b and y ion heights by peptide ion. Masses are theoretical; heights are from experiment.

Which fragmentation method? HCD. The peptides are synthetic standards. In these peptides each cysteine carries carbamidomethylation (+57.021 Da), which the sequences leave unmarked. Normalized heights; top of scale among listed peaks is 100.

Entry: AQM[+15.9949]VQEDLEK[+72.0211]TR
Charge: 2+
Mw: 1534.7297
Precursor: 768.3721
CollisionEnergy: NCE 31
ions:
  175.119: 65.3  # y1
  200.103: 98.0  # b2
  276.167: 34.0  # y2
  347.138: 72.8  # b3
  446.207: 8.0  # b4
  476.283: 29.4  # y3
  545.772: 1.5  # y8^2
  574.265: 7.3  # b5
  605.325: 28.8  # y4
  668.824: 5.5  # y10^2
  718.409: 46.2  # y5
  833.436: 35.7  # y6
  962.479: 60.4  # y7
  1060.462: 0.6  # b9
  1090.537: 100.0  # y8
  1189.606: 68.6  # y9
  1336.641: 7.0  # y10

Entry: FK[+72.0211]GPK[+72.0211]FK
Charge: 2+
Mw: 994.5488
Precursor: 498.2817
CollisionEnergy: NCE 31
ions:
  147.113: 23.3  # y1
  294.181: 9.7  # y2
  348.192: 29.2  # b2
  405.213: 12.3  # b3
  424.747: 11.4  # y6^2
  494.297: 6.3  # y3
  502.266: 13.9  # b4
  591.350: 16.5  # y4
  648.372: 100.0  # y5
  702.382: 2.6  # b5
  848.488: 22.7  # y6
  849.451: 1.1  # b6

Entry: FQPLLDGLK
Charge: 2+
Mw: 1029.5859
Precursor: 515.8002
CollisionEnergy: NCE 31
ions:
  147.113: 6.1  # y1
  260.197: 1.0  # y2
  276.134: 36.1  # b2
  317.218: 16.8  # y3
  329.710: 0.2  # y6^2
  373.187: 0.3  # b3
  378.237: 18.0  # y7^2
  432.245: 10.3  # y4
  486.271: 0.3  # b4
  545.329: 13.0  # y5
  658.413: 7.3  # y6
  755.466: 100.0  # y7
  771.404: 0.1  # b7
  883.525: 0.1  # y8
  884.488: 0.1  # b8

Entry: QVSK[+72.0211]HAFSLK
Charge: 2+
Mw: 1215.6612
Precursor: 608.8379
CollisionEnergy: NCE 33
ions:
  147.113: 63.7  # y1
  228.134: 33.8  # b2
  260.197: 33.5  # y2
  315.166: 10.1  # b3
  347.229: 33.8  # y3
  351.700: 4.8  # y6^2
  451.758: 5.2  # y7^2
  494.297: 27.8  # y4
  495.274: 22.3  # y8^2
  515.282: 1.8  # b4
  535.785: 2.1  # b9^2
  544.809: 9.9  # y9^2
  565.334: 45.7  # y5
  652.341: 2.1  # b5
  702.393: 60.2  # y6
  723.378: 2.6  # b6
  870.447: 4.7  # b7
  902.509: 19.5  # y7
  957.479: 4.3  # b8
  989.541: 100.0  # y8
  1070.563: 4.5  # b9
  1088.610: 9.0  # y9

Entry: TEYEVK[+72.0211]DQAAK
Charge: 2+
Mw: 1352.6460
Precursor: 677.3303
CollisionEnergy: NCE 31
ions:
  147.113: 76.4  # y1
  218.150: 33.0  # y2
  231.098: 100.0  # b2
  394.161: 15.6  # b3
  417.246: 19.5  # y4
  523.203: 19.5  # b4
  532.273: 46.1  # y5
  562.285: 16.3  # y9^2
  604.278: 6.8  # b10^2
  626.806: 2.2  # y10^2
  732.389: 63.3  # y6
  822.388: 6.5  # b6
  831.457: 55.5  # y7
  937.415: 1.0  # b7
  960.500: 41.1  # y8
  1123.563: 70.6  # y9
  1252.606: 1.3  # y10

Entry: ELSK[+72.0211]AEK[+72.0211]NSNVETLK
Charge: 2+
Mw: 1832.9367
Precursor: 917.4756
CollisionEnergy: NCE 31
ions:
  147.113: 56.2  # y1
  243.134: 53.3  # b2
  260.197: 48.8  # y2
  330.166: 43.5  # b3
  361.245: 72.3  # y3
  490.287: 91.7  # y4
  530.282: 12.9  # b4
  552.798: 16.7  # y9^2
  589.356: 27.3  # y5
  601.319: 20.9  # b5
  623.302: 2.1  # b10^2
  652.838: 4.4  # y11^2
  672.836: 0.3  # b11^2
  703.398: 38.5  # y6
  730.362: 8.1  # b6
  752.896: 8.2  # y12^2
  790.430: 53.8  # y7
  796.412: 2.4  # y13^2
  904.473: 100.0  # y8
  930.478: 4.3  # b7
  1104.589: 12.8  # y9
  1233.632: 4.6  # y10
  1304.669: 2.4  # y11

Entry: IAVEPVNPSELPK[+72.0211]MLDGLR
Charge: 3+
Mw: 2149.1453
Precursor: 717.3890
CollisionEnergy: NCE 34
ions:
  175.119: 80.4  # y1
  185.128: 46.2  # b2
  284.197: 15.7  # b3
  345.224: 56.3  # y3
  501.276: 29.2  # y8^2
  704.376: 28.8  # y6
  723.404: 20.0  # b7
  904.492: 21.2  # y7
  1001.545: 100.0  # y8

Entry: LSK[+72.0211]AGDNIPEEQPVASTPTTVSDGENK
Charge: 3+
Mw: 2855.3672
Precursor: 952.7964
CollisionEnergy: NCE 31
ions:
  147.113: 18.8  # y1
  201.123: 4.6  # b2
  261.156: 9.3  # y2
  401.239: 7.7  # b3
  436.230: 5.5  # b8^2
  447.220: 20.0  # y4
  472.277: 4.9  # b4
  524.251: 19.4  # y10^2
  529.298: 2.4  # b5
  562.247: 9.9  # y5
  574.775: 1.3  # y11^2
  644.325: 3.9  # b6
  649.279: 39.6  # y6
  726.354: 2.7  # b13^2
  748.347: 13.9  # y7
  751.870: 3.8  # y15^2
  758.368: 14.7  # b7
  815.900: 1.6  # y16^2
  849.395: 16.6  # y8
  871.452: 47.7  # b8
  880.421: 6.8  # y17^2
  944.942: 4.7  # y18^2
  950.443: 8.7  # y9
  968.505: 3.5  # b9
  993.469: 1.3  # y19^2
  1047.495: 100.0  # y10
  1097.547: 2.4  # b10
  1148.543: 15.5  # y11
  1205.585: 0.6  # b23^2
  1226.590: 3.9  # b11
  1235.575: 17.4  # y12
  1306.612: 31.8  # y13
  1354.649: 19.2  # b12
  1355.638: 8.5  # b26^2
  1405.681: 1.4  # y14
  1502.733: 16.0  # y15
  1550.770: 4.0  # b14

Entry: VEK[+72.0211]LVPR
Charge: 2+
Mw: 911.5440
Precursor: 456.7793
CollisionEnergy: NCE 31
ions:
  175.119: 52.6  # y1
  229.118: 39.9  # b2
  272.172: 87.6  # y2
  342.724: 31.1  # y5^2
  371.240: 44.2  # y3
  407.245: 2.9  # y6^2
  429.234: 33.5  # b3
  484.324: 88.5  # y4
  542.318: 7.1  # b4
  641.387: 1.1  # b5
  684.440: 100.0  # y5
  813.483: 37.7  # y6

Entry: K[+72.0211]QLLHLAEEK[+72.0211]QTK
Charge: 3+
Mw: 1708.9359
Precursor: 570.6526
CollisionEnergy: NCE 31
ions:
  147.113: 68.7  # y1
  248.160: 15.8  # y2
  329.182: 100.0  # b2
  346.708: 68.6  # b5^2
  376.219: 8.8  # y3
  403.250: 11.9  # b6^2
  438.769: 2.7  # b7^2
  442.266: 30.0  # b3
  503.290: 14.8  # b8^2
  555.350: 18.7  # b4
  576.335: 18.9  # y4
  578.304: 69.2  # y9^2
  634.846: 28.0  # y10^2
  691.388: 33.6  # y11^2
  692.409: 50.8  # b5
  705.378: 26.1  # y5
  755.417: 42.3  # y12^2
  805.493: 1.6  # b6
  834.420: 60.6  # y6
  905.457: 96.1  # y7
  1005.573: 7.3  # b8
  1018.542: 27.7  # y8
  1134.615: 7.6  # b9
  1155.600: 8.7  # y9

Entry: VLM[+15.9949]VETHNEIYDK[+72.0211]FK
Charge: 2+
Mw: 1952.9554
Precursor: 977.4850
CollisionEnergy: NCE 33
ions:
  147.113: 98.9  # y1
  294.181: 17.6  # y2
  360.195: 30.1  # b3
  494.297: 20.7  # y3
  772.388: 27.1  # y5
  826.413: 23.3  # b7
  871.409: 26.5  # y13^2
  1014.514: 21.8  # y7
  1128.557: 32.3  # y8
  1265.616: 33.8  # y9
  1366.664: 100.0  # y10

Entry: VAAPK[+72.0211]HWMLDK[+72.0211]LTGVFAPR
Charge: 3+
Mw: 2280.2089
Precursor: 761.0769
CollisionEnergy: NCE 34
ions:
  171.113: 38.5  # b2
  175.119: 8.7  # y1
  242.150: 7.2  # b3
  272.172: 14.4  # y2
  295.176: 1.0  # y5^2
  339.203: 0.7  # b4
  343.209: 12.0  # y3
  490.277: 35.8  # y4
  539.319: 1.4  # b5
  589.346: 13.2  # y5
  646.367: 60.1  # y6
  676.378: 6.4  # b6
  711.366: 2.3  # b11^2
  747.415: 100.0  # y7
  767.908: 0.6  # b12^2
  818.432: 1.2  # b13^2
  860.499: 34.2  # y8
  862.457: 8.1  # b7
  871.956: 4.1  # y14^2
  972.014: 1.8  # y15^2
  993.497: 8.7  # b8
  1020.540: 5.7  # y16^2
  1056.059: 3.9  # y17^2
  1060.615: 11.8  # y9
  1091.578: 1.2  # y18^2
  1106.582: 6.5  # b9
  1175.642: 13.9  # y10
  1221.609: 15.2  # b10
  1288.726: 8.3  # y11
  1419.766: 9.2  # y12
  1421.725: 8.6  # b11
  1534.809: 1.1  # b12
  1605.846: 7.9  # y13
  1692.878: 0.6  # b14
  1742.905: 2.6  # y14
  1943.021: 0.6  # y15

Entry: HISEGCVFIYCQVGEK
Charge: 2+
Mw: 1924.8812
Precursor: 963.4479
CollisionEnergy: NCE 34
ions:
  147.113: 27.3  # y1
  251.150: 100.0  # b2
  276.155: 8.4  # y2
  333.177: 41.7  # y3
  338.182: 11.1  # b3
  432.245: 26.7  # y4
  465.711: 6.2  # b8^2
  467.225: 7.8  # b4
  524.246: 4.7  # b5
  560.304: 11.5  # y5
  684.277: 7.9  # b6
  720.334: 40.5  # y6
  783.345: 21.9  # b7
  883.398: 43.9  # y7
  930.414: 42.5  # b8
  996.482: 20.7  # y8
  1043.498: 28.1  # b9
  1143.550: 27.4  # y9
  1206.561: 12.2  # b10
  1242.619: 9.2  # y10
  1366.592: 6.3  # b11
  1459.671: 8.6  # y12
  1675.745: 29.5  # y14

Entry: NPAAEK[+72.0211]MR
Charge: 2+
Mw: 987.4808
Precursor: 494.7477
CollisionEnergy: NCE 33
ions:
  175.119: 100.0  # y1
  212.103: 14.5  # b2
  283.140: 23.0  # b3
  306.159: 50.9  # y2